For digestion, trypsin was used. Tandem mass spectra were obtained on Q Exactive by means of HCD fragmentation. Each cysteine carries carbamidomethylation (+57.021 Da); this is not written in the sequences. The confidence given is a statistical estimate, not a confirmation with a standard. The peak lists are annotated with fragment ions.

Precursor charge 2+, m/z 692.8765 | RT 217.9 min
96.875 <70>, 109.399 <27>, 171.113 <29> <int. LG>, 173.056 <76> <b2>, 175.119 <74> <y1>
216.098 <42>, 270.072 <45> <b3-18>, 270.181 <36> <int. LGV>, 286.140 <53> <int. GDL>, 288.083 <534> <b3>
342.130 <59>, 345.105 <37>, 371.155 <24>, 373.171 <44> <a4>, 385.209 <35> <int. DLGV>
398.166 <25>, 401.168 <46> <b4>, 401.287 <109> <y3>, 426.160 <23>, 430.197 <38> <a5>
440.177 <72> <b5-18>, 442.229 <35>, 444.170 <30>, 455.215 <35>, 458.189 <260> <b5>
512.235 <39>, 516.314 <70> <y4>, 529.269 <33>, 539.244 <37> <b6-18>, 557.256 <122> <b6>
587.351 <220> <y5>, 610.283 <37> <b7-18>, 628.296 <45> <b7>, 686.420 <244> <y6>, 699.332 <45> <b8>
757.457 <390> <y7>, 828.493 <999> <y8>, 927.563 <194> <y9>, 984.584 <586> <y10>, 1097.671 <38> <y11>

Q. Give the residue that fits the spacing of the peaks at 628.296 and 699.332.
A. The spacing comes out at 71.036. That corresponds to alanine (A), residue mass 71.037.

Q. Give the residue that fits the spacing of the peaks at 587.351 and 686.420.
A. Observed difference: 99.069. Matching residue: valine (V). Residue mass: 99.068.

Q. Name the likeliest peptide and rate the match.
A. DGDLGVAAVADLLR, confident